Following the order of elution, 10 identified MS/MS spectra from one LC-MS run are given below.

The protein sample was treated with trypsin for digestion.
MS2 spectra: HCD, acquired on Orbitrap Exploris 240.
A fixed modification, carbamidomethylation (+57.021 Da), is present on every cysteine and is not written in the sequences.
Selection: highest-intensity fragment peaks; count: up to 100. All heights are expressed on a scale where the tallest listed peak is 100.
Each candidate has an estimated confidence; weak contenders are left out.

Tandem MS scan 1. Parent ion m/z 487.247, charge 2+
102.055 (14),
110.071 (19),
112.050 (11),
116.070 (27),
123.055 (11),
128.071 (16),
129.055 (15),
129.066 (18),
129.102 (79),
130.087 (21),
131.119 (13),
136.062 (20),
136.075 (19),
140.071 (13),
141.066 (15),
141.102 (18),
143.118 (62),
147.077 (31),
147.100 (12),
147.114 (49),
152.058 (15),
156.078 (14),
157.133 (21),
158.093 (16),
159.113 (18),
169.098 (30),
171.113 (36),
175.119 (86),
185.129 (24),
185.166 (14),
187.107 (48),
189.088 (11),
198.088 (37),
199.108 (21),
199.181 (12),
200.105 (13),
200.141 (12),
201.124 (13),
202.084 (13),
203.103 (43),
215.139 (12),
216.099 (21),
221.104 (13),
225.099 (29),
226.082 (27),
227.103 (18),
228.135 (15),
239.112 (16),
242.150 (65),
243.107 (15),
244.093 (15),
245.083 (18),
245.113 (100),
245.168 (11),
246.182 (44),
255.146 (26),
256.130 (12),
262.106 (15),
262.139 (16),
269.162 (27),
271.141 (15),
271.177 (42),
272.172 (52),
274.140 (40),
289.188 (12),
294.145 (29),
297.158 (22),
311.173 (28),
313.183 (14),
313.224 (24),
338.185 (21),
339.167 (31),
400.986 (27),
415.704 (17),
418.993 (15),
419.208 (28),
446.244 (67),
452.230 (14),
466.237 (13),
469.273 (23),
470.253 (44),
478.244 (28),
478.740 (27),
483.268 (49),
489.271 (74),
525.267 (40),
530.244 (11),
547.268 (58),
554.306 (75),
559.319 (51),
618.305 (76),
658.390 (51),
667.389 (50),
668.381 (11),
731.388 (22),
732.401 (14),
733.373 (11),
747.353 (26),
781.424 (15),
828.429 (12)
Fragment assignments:
y1-NH3 158.093
y1 175.119
b2-H2O 225.099
b2-NH3 226.082
b2 243.107
y2-NH3 255.146
y2 272.172
y4++ 274.140
b3-H2O 338.185
b3-NH3 339.167
y3 419.208
precursor-H2O++ 478.244
precursor-NH3++ 478.740
y4-CH4SO 483.268
y4-NH3 530.244
y4 547.268
y5-CH4SO 554.306
y5 618.305
y6-CH4SO 667.389
y6 731.388
Peptide: QNLAQM(ox)PR
Assignment confidence: firm, 99%
Competing matches: -
Theoretical neutral mass: 972.4811 Da
Explained intensity: 28%
Bonds covered: 6 of 7
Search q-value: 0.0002
Residues the ladder does not order: Q1-N2
Probably mixed in: AGSVVAAQAAK/2 at m/z 486.78, with b2 129.066, y1 147.114, b3 216.099, y3 289.188, y6 559.319, y7 658.390

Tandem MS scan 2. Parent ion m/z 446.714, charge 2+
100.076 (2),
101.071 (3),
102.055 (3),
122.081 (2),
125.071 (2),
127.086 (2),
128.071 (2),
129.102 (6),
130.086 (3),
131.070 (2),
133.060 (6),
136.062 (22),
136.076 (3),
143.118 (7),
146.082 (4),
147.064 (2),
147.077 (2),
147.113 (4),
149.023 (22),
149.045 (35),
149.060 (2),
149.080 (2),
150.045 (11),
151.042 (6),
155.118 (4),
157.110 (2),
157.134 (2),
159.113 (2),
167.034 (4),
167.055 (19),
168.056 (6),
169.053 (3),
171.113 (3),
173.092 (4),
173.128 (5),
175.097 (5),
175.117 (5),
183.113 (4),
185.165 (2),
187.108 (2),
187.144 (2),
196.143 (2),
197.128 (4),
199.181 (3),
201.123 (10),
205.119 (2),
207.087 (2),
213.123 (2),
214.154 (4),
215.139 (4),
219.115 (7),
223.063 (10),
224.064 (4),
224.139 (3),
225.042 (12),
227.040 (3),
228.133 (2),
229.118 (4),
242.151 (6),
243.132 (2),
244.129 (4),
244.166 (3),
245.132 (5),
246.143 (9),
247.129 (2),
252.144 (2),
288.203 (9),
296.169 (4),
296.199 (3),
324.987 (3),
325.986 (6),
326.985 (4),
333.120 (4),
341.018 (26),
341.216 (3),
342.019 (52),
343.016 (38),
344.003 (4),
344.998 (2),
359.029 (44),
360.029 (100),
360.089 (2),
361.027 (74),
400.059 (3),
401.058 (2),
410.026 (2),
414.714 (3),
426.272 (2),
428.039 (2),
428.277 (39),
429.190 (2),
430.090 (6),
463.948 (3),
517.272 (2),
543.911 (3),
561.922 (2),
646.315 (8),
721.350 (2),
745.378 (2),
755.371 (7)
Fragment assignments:
immonium E 102.055
y1-H2O 157.110
y1 175.117
b2-CH4SO 183.113
a2 219.115
y2 288.203
precursor-CH4SO++ 414.714
y4 517.272
y5 646.315
y6 745.378
Peptide: M(ox)VENDLR
Assignment confidence: good, 90%
Competing matches: -
Theoretical neutral mass: 891.4120 Da
Explained intensity: 6%
Bonds covered: 5 of 6
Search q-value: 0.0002
Residues the ladder does not order: N4-D5

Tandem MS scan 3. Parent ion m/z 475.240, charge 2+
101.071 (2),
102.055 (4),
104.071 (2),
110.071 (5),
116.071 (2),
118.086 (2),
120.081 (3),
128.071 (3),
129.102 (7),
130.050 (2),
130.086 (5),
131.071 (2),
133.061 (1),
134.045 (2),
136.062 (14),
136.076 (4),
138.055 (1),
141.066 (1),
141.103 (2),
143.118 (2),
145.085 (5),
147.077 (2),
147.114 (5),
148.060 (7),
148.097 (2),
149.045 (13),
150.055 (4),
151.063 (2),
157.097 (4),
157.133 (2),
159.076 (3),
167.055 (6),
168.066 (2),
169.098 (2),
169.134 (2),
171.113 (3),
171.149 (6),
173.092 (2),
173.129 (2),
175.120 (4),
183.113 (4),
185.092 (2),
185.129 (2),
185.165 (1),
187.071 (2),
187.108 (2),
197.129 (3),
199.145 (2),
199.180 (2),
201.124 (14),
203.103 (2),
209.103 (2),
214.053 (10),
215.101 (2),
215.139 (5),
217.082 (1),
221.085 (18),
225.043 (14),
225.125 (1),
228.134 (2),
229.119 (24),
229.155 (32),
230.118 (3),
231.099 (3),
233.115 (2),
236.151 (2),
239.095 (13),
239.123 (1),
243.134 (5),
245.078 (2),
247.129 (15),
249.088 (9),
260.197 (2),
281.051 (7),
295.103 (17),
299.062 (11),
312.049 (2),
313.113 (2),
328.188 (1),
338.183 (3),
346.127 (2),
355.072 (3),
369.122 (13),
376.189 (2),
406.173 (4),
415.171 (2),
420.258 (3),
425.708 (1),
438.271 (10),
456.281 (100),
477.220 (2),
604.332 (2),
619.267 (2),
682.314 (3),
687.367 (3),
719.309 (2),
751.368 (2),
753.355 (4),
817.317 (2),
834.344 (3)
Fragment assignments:
immonium Y 136.076
a2 169.134
y1 175.120
b2 197.129
y2 338.183
y8++ 425.708
y6 682.314
y7 753.355
Peptide: VPAAGTDYR
Assignment confidence: good, 90%
Competing matches: -
Theoretical neutral mass: 948.4665 Da
Explained intensity: 4%
Bonds covered: 5 of 8
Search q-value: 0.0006
Residues the ladder does not order: A4-D7

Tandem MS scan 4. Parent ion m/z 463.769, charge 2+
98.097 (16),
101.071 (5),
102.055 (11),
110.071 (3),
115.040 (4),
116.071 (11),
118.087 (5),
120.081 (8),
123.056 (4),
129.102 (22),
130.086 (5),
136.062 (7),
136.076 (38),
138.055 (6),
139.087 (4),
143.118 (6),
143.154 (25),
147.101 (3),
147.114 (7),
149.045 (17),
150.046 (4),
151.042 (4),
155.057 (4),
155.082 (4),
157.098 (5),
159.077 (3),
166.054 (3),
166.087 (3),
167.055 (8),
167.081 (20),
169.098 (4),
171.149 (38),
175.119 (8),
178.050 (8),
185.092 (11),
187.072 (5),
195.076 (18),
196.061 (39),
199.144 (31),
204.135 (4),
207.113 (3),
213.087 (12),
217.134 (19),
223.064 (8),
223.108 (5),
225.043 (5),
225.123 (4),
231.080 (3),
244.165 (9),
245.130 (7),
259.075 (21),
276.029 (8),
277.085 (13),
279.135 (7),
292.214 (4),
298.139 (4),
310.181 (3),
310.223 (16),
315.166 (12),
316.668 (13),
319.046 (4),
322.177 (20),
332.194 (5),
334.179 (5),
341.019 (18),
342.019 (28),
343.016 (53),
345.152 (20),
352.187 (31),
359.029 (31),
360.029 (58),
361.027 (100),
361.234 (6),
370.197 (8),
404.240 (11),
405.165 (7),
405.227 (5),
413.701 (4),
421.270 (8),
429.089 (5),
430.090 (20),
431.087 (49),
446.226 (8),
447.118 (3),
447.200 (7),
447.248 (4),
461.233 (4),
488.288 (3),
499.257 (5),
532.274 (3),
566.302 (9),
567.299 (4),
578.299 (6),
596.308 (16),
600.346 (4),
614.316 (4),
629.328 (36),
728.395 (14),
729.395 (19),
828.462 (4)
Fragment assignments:
immonium Q 101.071
immonium E 102.055
y1-H2O 129.102
y1-NH3 130.086
y1 147.114
a2 171.149
b2 199.144
y6++ 315.166
y3 332.194
y8-H2O++ 405.227
y4 461.233
y5 532.274
y6 629.328
y7 728.395
Peptide: VVVPAEGQK
Assignment confidence: good, 90%
Competing matches: -
Theoretical neutral mass: 925.5233 Da
Explained intensity: 16%
Bonds covered: 6 of 8
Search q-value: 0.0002
Residues the ladder does not order: G7-Q8

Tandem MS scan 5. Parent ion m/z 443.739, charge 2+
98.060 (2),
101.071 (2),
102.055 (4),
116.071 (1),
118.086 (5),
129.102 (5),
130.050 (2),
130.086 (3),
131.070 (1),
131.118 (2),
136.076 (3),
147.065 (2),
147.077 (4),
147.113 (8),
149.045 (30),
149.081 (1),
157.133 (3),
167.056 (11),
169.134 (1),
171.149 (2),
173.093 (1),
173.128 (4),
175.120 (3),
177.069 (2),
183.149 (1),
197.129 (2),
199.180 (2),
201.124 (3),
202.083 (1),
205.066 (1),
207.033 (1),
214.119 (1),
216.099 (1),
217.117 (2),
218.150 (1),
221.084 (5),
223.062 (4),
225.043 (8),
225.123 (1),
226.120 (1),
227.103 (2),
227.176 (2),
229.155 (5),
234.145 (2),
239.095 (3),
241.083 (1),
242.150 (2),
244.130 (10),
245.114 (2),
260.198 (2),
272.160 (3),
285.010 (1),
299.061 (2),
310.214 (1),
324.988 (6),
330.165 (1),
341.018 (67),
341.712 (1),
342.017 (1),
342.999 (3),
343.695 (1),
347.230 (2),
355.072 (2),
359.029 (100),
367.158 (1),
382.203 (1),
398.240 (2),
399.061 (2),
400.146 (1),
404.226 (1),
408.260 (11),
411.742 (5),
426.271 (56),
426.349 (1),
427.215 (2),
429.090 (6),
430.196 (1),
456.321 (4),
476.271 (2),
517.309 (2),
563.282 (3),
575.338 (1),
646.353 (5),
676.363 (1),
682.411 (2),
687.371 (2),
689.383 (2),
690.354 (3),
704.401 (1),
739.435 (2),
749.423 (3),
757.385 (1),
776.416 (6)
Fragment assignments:
immonium E 102.055
y1-H2O 129.102
y1-NH3 130.086
y1 147.113
a2 177.069
b2 205.066
y2 260.198
y6++ 341.712
precursor-CH4SO++ 411.742
y4 456.321
b6-CH4SO 563.282
y6 682.411
y7 739.435
Peptide: M(ox)GPEPVIK
Assignment confidence: good, 90%
Competing matches: -
Theoretical neutral mass: 885.4630 Da
Explained intensity: 9%
Bonds covered: 5 of 7
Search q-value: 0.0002
Residues the ladder does not order: P3-E4, P5-V6

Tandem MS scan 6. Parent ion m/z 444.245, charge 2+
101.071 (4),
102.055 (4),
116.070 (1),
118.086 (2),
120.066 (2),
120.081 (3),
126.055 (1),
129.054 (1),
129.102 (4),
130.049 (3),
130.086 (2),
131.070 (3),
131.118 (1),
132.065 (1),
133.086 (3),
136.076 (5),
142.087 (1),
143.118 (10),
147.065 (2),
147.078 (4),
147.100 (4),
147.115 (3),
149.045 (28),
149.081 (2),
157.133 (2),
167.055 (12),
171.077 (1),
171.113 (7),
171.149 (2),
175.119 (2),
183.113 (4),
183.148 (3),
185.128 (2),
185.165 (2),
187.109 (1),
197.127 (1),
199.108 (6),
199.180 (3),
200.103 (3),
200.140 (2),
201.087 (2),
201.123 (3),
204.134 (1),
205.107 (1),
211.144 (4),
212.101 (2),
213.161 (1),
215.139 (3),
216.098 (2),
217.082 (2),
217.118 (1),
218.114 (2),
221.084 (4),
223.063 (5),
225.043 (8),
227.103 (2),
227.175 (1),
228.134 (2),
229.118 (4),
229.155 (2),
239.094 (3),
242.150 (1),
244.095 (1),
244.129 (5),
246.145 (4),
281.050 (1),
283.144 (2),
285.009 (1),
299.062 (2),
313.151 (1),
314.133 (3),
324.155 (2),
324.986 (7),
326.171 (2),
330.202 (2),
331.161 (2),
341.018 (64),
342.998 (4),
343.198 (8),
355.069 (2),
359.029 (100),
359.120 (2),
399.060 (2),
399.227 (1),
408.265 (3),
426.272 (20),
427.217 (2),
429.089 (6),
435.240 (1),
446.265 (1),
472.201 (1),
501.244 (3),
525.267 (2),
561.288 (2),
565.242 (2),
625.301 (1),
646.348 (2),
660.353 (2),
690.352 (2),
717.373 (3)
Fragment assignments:
a1 101.071
immonium E 102.055
y1-H2O 129.102
y1-NH3 130.086
y1 147.115
y2-NH3 187.109
a2 200.140
y2 204.134
b2 228.134
precursor-H2O++ 435.240
y4 446.265
y5 561.288
y6 660.353
Peptide: QVVDELGK
Assignment confidence: good, 90%
Competing matches: -
Theoretical neutral mass: 886.4760 Da
Explained intensity: 6%
Bonds covered: 5 of 7
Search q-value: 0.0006
Residues the ladder does not order: Q1-V2, E5-L6

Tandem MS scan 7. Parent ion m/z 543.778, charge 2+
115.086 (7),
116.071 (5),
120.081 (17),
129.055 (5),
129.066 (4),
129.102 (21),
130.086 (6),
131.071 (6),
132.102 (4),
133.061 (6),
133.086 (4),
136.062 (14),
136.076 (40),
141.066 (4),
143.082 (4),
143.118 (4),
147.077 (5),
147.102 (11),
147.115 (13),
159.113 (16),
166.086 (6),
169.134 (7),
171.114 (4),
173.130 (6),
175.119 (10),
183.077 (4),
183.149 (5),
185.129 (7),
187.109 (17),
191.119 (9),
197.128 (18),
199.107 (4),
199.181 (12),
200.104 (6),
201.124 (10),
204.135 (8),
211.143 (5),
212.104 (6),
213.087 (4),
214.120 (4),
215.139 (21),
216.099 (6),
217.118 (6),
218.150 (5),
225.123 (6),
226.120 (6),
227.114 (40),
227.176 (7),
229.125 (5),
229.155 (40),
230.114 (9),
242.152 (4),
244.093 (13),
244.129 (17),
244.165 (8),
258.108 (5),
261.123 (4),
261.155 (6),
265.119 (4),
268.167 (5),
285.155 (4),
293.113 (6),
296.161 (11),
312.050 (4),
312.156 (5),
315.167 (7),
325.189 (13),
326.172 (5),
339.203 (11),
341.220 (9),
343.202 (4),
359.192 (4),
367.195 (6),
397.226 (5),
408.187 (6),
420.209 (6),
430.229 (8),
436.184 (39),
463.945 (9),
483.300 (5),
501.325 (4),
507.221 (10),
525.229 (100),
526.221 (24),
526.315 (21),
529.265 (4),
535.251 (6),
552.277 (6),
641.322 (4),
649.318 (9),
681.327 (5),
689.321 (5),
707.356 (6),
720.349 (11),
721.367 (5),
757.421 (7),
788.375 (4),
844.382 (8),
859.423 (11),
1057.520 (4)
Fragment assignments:
y1-H2O 129.102
y1-NH3 130.086
y1 147.115
y2-NH3 187.109
a2 197.128
y2 204.135
b2 225.123
a3 268.167
b3 296.161
y3-H2O 315.167
a4 339.203
b4 367.195
y4 420.209
y6 649.318
y7 720.349
Peptide: (pyro)-QLAAATQSEGK
Assignment confidence: good, 90%
Competing matches: -
Theoretical neutral mass: 1085.5353 Da
Explained intensity: 16%
Bonds covered: 7 of 10
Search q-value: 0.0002
Residues the ladder does not order: Q1-L2, T6-Q7, S8-E9

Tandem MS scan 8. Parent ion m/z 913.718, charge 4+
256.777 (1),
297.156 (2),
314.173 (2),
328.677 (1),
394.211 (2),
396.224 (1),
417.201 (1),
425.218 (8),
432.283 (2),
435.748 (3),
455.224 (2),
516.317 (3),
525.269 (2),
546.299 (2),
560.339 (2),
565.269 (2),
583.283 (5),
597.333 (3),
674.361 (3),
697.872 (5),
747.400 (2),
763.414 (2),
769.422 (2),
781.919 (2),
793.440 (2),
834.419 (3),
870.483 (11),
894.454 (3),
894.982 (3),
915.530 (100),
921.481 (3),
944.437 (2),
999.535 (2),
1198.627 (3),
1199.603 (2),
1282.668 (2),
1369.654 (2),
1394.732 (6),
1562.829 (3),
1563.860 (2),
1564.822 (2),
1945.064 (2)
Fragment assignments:
int(APQ) 297.156
y6-H2O++ 328.677
int(PQPA) 394.211
int(PVAQ) 396.224
y8++ 435.748
b5 455.224
int(PVAQE) 525.269
y5 546.299
b6-H2O 565.269
b6 583.283
y6 674.361
y13++ 697.872
y15++ 781.919
y8 870.483
b9 921.481
y9 999.535
y11 1198.627
y13 1394.732
y15 1562.829
Peptide: SAPQAQPIQPM(ox)QTQTIQPQPAPVAQEPVQTVNGR
Assignment confidence: good, 90%
Competing matches: -
Theoretical neutral mass: 3650.8475 Da
Explained intensity: 28%
Bonds covered: 10 of 33
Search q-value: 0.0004
Residues the ladder does not order: S1-A5, P7-Q9, P10-Q19, P20-A21, P22-V23, A24-Q25, P27-V28, T30-R34

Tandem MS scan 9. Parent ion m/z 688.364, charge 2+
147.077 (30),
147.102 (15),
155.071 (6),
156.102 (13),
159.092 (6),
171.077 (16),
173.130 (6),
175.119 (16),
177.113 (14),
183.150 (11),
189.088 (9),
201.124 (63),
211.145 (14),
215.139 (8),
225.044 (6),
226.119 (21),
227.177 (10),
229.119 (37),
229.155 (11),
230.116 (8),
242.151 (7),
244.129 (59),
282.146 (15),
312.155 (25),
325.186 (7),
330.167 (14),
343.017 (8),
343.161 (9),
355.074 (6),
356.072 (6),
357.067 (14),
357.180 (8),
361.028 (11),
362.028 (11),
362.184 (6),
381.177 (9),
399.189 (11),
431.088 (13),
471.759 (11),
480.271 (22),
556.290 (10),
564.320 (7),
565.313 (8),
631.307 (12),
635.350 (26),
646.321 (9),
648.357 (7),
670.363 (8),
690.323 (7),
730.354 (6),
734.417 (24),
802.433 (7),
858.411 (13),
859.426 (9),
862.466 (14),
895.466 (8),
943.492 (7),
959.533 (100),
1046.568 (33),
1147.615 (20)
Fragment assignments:
int(TS-H2O) 171.077
y1 175.119
int(TS) 189.088
a2 201.124
int(LT) 215.139
int(PQ) 226.119
b2 229.119
b3-H2O 312.155
int(PQV) 325.186
b3 330.167
b4-H2O 399.189
y8-NH3++ 471.759
y8++ 480.271
y4 564.320
y10-H2O++ 565.313
y5 635.350
y6 734.417
y7 862.466
y8 959.533
y9 1046.568
y10 1147.615
Peptide: DLTSPQVAEFIR
Assignment confidence: firm, 99%
Competing matches: -
Theoretical neutral mass: 1374.7143 Da
Explained intensity: 53%
Bonds covered: 8 of 11
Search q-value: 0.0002
Residues the ladder does not order: D1-L2, E9-I11

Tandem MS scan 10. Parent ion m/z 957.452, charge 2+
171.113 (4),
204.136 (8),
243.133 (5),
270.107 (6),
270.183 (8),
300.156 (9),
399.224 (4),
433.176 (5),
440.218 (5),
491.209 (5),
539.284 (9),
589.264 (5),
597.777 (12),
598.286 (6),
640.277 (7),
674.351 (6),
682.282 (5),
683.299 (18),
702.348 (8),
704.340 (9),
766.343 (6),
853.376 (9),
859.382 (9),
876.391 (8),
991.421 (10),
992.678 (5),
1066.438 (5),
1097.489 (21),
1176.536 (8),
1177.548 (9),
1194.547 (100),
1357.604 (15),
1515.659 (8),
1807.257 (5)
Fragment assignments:
int(GL) 171.113
y2 204.136
int(LE) 243.133
b3 270.183
int(GLE) 300.156
b4 399.224
y5 491.209
b6-H2O 539.284
y11-NH3++ 589.264
y11++ 597.777
b7-H2O 702.348
int(PPFSFQ) 704.340
y7 766.343
y8 853.376
y10 1097.489
y11-H2O 1176.536
y11-H2O iso1 1177.548
y11 1194.547
y12 1357.604
y14 1515.659
Peptide: VGLEGTYPPFSFQGDDGK
Assignment confidence: firm, 99%
Competing matches: -
Theoretical neutral mass: 1912.8843 Da
Explained intensity: 72%
Bonds covered: 9 of 17
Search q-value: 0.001
Residues the ladder does not order: V1-L3, G5-T6, P9-F10, F12-Q13, G14-D16, G17-K18